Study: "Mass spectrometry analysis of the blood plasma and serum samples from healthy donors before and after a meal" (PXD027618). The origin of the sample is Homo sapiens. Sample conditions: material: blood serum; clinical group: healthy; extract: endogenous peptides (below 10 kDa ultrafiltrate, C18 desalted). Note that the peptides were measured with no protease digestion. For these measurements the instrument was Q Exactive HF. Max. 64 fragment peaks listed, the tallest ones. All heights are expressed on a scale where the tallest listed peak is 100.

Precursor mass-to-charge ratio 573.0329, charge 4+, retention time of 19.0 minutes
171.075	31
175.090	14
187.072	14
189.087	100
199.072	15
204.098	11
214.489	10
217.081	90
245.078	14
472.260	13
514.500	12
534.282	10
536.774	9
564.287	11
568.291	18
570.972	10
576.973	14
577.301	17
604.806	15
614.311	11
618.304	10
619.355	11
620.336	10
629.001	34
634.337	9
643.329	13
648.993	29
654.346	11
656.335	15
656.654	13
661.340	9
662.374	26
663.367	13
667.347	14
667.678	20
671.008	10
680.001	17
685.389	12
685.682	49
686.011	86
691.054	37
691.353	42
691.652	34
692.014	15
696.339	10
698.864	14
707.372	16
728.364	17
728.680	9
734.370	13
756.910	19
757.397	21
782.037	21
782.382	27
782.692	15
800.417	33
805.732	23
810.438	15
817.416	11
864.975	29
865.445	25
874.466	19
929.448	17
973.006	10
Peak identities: 204.098 y2 +NA, 707.372 y13(2+), 756.910 y14(2+) +V, 800.417 y15(2+) +S, 576.973 y16(3+) +E, 973.006 y18(2+) +SE, 648.993 y18(3+), 217.081 b2 +SE, 929.448 b17(2+), 187.072 y2-17, 698.864 y13-17(2+), 199.072 b2-18, 189.087 a2
Best hit: SEQSEESVGGRVAERKQVENA
Confidence: highly likely, 90%
Modified residues: none | Elemental formula: C91H153N31O38 | Intensity explained: 29% | Backbone bonds with an ion: 8 of 20 | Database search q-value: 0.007 | Residues the ladder does not order: S1-E2, S4-E5, G9-Q17, V18-E19, N20-A21